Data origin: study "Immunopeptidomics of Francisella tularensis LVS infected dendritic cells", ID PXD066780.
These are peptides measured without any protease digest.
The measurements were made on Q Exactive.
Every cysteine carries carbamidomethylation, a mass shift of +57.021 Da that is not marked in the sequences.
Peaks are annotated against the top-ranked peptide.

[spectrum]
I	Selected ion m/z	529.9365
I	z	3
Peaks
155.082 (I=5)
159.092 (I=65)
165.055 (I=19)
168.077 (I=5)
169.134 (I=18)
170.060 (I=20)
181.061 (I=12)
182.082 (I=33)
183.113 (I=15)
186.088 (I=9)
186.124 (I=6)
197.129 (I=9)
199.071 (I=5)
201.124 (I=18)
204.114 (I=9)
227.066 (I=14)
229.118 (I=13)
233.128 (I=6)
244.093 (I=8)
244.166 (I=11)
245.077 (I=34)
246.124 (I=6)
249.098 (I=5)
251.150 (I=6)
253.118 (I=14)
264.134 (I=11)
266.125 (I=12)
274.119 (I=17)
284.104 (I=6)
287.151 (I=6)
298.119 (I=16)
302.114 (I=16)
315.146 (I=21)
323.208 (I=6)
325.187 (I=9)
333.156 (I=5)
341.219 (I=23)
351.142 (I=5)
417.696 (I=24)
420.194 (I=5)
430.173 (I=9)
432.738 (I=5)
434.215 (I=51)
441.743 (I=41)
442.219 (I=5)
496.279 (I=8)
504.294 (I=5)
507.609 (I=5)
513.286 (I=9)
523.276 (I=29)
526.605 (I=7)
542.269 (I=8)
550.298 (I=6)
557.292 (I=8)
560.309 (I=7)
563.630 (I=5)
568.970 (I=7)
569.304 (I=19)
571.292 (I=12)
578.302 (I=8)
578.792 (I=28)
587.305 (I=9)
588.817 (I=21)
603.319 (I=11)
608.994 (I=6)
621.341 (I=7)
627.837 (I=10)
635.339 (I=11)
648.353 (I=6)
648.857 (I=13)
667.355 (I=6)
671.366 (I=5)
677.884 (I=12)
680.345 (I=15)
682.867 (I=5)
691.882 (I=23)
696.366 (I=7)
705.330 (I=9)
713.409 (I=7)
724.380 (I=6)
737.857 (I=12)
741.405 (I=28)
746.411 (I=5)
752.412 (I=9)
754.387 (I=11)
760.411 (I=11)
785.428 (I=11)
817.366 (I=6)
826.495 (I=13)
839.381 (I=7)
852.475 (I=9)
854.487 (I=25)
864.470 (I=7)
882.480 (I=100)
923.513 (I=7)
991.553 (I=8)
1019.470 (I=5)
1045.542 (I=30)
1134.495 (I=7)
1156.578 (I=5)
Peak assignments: y(2)+ (244.166), y(3)+ (341.219), y(8)+ (785.428), y(9)+ (882.480), y(9)++ (441.743), y(10)+ (1045.542), y(10)++ (523.276), y(11)++ (587.305), y(12)++ (680.345), y(13)++ (737.857), b(2)+ (229.118), y(3)-H2O+ (323.208), y(9)-H2O+ (864.470), y(9)-H2O++ (432.738), y(11)-NH3+ (1156.578), y(11)-H2O++ (578.302), y(11)-NH3++ (578.792), a(2)+ (201.124), DWQ internal (430.173), PGSRGS internal (542.269), imm W (159.092)
Proposed peptide: LDWQYPGSRGSPPK, confident
Modified residues: none
Calculated monoisotopic mass: 1586.7841 Da
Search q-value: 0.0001
Residues the ladder does not order: G7-S11, P13-K14